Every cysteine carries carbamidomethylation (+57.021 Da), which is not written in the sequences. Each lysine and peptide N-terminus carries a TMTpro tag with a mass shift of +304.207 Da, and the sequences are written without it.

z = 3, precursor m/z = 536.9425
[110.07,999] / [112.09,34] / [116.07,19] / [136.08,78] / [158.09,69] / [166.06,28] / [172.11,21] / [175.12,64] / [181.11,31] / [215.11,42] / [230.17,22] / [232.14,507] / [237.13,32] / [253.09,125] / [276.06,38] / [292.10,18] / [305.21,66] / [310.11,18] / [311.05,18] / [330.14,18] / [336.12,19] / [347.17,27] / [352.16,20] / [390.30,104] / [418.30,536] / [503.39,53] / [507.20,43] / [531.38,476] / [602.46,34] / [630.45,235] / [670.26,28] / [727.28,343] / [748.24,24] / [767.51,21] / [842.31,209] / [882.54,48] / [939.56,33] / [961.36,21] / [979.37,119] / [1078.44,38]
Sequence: LIVHN[Deamidated]GYCDGR
Est. probability: 0.99
Close rivals: nothing close
Modifications: deamidation on N5
Chemical formula: C63[13C]7H110N18[15N]2O21S
Explained intensity: 96%
Cleavages seen: 10 of 10
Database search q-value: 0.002
Source protein: Retinol-binding protein 4 (RBP4, P02753)
Position in protein: 185-195
Protein's organism: Homo sapiens
Precursor neutral mass: 1607.806 Da
Assigned peaks:
[110.07,999] immonium H / [112.09,34] immonium R-NH3 / [116.07,19] n/a / [136.08,78] immonium Y / [158.09,69] y1-NH3 / [166.06,28] n/a / [172.11,21] n/a / [175.12,64] y1 / [181.11,31] n/a / [215.11,42] y2-NH3 / [230.17,22] n/a / [232.14,507] y2 / [237.13,32] int(VH) / [253.09,125] int(HN[Deamidated]) / [276.06,38] int(CD) / [292.10,18] n/a / [305.21,66] intact tag / [310.11,18] int(HN[Deamidated]G) / [311.05,18] n/a / [330.14,18] y3-NH3 / [336.12,19] int(N[Deamidated]GY) / [347.17,27] y3 / [352.16,20] int(VHN[Deamidated]) / [390.30,104] a1 / [418.30,536] b1 / [503.39,53] a2 / [507.20,43] y4 / [531.38,476] b2 / [602.46,34] a3 / [630.45,235] b3 / [670.26,28] y5 / [727.28,343] y6 / [748.24,24] n/a / [767.51,21] b4 / [842.31,209] y7 / [882.54,48] b5 / [939.56,33] b6 / [961.36,21] y8-H2O / [979.37,119] y8 / [1078.44,38] y9

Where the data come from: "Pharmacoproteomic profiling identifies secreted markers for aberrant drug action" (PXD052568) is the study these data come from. Sample species: Homo sapiens. Secretome or cell samples prepared by SP3 with trypsin/LysC digestion, TMT or TMTpro labelling, and high-pH reversed-phase fractionation. Nano-LC C18 (50 cm) separation, data-dependent HCD on Q Exactive or Orbitrap Fusion Lumos. Experimental condition: strain: HepaRG. Digestion of the proteins employed trypsin.